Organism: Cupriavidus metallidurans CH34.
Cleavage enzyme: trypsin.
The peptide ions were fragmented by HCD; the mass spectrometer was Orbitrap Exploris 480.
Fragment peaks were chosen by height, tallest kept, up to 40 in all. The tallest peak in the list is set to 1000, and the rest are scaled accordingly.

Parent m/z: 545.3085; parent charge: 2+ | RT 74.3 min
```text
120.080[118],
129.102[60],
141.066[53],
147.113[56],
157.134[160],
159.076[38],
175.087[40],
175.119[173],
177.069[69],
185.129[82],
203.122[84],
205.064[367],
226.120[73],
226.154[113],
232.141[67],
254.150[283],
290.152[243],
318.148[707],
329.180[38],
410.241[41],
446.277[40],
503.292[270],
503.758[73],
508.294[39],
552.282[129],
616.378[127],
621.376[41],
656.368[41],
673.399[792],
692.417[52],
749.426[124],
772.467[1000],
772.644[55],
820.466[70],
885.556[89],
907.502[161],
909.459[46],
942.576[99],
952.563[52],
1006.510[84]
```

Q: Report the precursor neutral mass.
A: The neutral mass is 1088.602 Da, from (m/z − 1.00728) × 2.

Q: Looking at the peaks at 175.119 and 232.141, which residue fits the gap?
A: The observed gap, 57.022, agrees with the residue mass of glycine (G), 57.021.

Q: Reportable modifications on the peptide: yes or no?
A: Yes. To report: oxidation on M1.

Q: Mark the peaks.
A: y(1) +R at 175.12, y(2) +G at 232.14, y(4) +TI at 446.28, y(5) +G at 503.29, y(6) +L at 616.38, y(7) +G at 673.40, y(8) +V at 772.47, y(9) +I at 885.56, y(10) +G at 942.58, b(2) +M[Oxidation]G at 205.06, b(3) +I at 318.15, y(7)-NH3 at 656.37, b(2)-CH4SO at 141.07, b(3)-CH4SO at 254.15, b(5)-CH4SO at 410.24, a(2) at 177.07, a(3) at 290.15, int(GT) at 159.08, int(GLGT) at 329.18

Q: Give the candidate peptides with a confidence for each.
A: M[Oxidation]GIVGLGTIGR (confident)

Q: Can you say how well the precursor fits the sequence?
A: m/z calculated: 545.3079. Resulting error: +1.1 ppm.